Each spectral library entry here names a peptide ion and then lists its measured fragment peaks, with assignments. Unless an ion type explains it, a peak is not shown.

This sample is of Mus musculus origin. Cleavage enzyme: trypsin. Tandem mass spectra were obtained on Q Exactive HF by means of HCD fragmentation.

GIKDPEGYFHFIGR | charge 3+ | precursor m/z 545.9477
1222.6012 11 (y10)
1125.5497 17 (y9)
996.4992 38 (y8)
939.4854 11 (y7)
776.4153 50 (y6)
733.3732 8 (y12²⁺)
669.3202 11 (y11²⁺)
629.3522 46 (y5)
611.8049 51 (y10²⁺)
563.2772 8 (y9²⁺)
554.2714 9 (y9-H2O²⁺)
498.7575 20 (y8²⁺)
492.2923 78 (y4)
489.2442 8 (y12³⁺)
447.1882 9 (int. PEGY)
414.2343 20 (b4)
388.7132 9 (y6²⁺)
345.2236 35 (y3)
315.1783 45 (y5²⁺)
285.1338 21 (int. FH)
284.1232 22 (int. PEG)
244.1290 27 (int. KD)
232.1402 32 (y2)
227.1024 31 (int. PE)
213.0874 12 (int. DP)
209.0913 11 (int. PE-H2O)
199.1077 40 (b4-NH3²⁺)
185.0918 14 (int. DP-CO)
175.1185 29 (y1)
171.1125 8 (b2)
143.1180 100 (a2)
136.0760 43 (imm. Y)
120.0809 53 (imm. F)
Est. probability: 99%

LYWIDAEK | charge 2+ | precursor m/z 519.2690
924.4426 5 (y7)
761.3812 22 (y6)
575.3039 11 (y5)
462.2191 16 (y4)
415.1967 4 (int. WID)
347.1920 10 (y3)
316.1163 3 (int. DAE)
277.1552 3 (b2)
258.1445 4 (y2-H2O)
249.1593 39 (a2)
229.1190 2 (int. ID)
201.0865 4 (int. AE)
183.0768 4 (int. AE-H2O)
173.0919 6 (int. AE-CO)
159.0915 22 (imm. W)
147.1127 6 (y1)
136.0756 100 (imm. Y)
130.0863 5 (y1-NH3)
129.1022 12 (y1-H2O)
Est. probability: 99%

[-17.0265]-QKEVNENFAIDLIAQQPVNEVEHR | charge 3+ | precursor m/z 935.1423
1384.6710 8 (b12)
1306.6451 16 (y11)
1271.5931 22 (b11)
1235.6143 10 (y10)
1218.5878 8 (y10-NH3)
1107.5563 15 (y9)
1090.5365 9 (y9-NH3)
1043.4836 7 (b9)
1026.4580 6 (b9-NH3)
979.4956 100 (y8)
972.4453 7 (b8)
962.4647 5 (y8-NH3)
955.4145 5 (b8-NH3)
882.4426 9 (y7)
783.3736 20 (y6)
711.3336 5 (b6)
669.3294 7 (y5)
636.3001 7 (b11²⁺)
545.7712 10 (y9-NH3²⁺)
545.2785 9 (y9-H2O²⁺)
540.2914 9 (y4)
522.2451 7 (b9²⁺)
490.2518 16 (y8²⁺)
468.2465 12 (b4)
441.2193 8 (y3)
413.2399 6 (int. AIDL)
392.1955 6 (y6²⁺)
369.1758 8 (b3)
351.1664 7 (b3-H2O)
342.2032 8 (int. IDL)
328.1622 7 (int. AQQ)
312.1781 30 (y2)
300.1555 9 (int. AID)
257.1248 11 (int. QQ)
244.0927 6 (int. NE)
240.1347 12 (b2)
229.1188 12 (int. EV)
222.1233 6 (b2-H2O)
201.1237 11 (int. EV-CO)
200.1032 18 (int. AQ)
197.1283 6 (int. PV)
185.1286 6 (int. AI)
175.1190 26 (y1)
169.1336 14 (int. PV-CO)
120.0812 16 (imm. F)
Est. probability: 99%

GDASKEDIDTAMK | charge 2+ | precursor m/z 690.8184
922.4158 32 (y8)
904.4138 8 (y8-H2O)
793.3739 17 (y7)
703.2961 7 (b7)
678.3419 8 (y6)
604.7951 11 (y11²⁺)
588.2640 8 (b6)
569.2740 13 (y10²⁺)
565.2628 8 (y5)
525.7603 8 (y9²⁺)
450.2371 23 (y4)
349.1889 10 (y3)
331.1262 8 (b4)
278.1537 28 (y2)
258.1455 6 (int. KE)
244.0918 14 (b3)
216.1339 22 (int. SK)
198.1242 6 (int. SK-H2O)
173.0550 12 (b2)
159.0761 9 (int. AS)
147.1130 39 (y1)
145.0606 7 (a2)
130.0865 24 (y1-NH3)
129.1025 100 (y1-H2O)
Est. probability: 99%